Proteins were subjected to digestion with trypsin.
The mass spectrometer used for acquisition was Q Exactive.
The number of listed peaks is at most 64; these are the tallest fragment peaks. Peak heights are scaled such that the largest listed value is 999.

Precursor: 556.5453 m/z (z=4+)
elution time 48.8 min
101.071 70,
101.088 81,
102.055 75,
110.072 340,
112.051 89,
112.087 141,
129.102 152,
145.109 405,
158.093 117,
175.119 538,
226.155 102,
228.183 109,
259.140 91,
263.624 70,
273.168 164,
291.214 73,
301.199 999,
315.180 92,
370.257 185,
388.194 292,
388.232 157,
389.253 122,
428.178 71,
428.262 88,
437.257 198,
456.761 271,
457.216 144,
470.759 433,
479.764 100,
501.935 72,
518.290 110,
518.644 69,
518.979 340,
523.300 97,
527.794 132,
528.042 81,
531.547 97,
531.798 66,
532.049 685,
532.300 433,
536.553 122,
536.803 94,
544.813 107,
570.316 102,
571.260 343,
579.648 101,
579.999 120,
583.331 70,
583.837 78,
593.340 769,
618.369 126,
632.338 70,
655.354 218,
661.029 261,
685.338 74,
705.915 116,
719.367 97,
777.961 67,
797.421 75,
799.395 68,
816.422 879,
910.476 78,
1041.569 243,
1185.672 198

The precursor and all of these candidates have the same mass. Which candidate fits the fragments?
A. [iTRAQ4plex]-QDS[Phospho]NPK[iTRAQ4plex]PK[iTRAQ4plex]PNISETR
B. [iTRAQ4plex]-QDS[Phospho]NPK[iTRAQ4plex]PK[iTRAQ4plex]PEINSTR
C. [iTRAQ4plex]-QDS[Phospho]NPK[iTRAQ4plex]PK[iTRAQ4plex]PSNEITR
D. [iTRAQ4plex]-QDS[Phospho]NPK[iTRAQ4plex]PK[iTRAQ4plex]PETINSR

C: [iTRAQ4plex]-QDS[Phospho]NPK[iTRAQ4plex]PK[iTRAQ4plex]PSNEITR. In terms of matched b and y ions, the counts are 10 for A, 10 for B, 13 for C and 10 for D.

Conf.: near certain
Peak assignments:
  101.07 imm. Q
  102.06 imm. E
  112.09 imm. R-NH3
  145.11 whole tag
  158.09 y1-NH3
  175.12 y1
  259.14 y2-NH3
  273.17 b1
  370.26 internal PK[iTRAQ4plex]
  388.19 b2
  389.25 y3
  428.18 internal PSNE
  457.22 b3-H3PO4
  470.76 b6-H3PO4++
  518.29 y4
  518.98 y11+++
  532.05 prec-H3PO4++++
  532.30 prec-H3PO4++++ iso1
  544.81 y8++
  571.26 b4-H3PO4
  593.34 y9++
  632.34 y5
  719.37 y6
  777.96 y11++
  799.40 y7-NH3
  816.42 y7
  1185.67 y9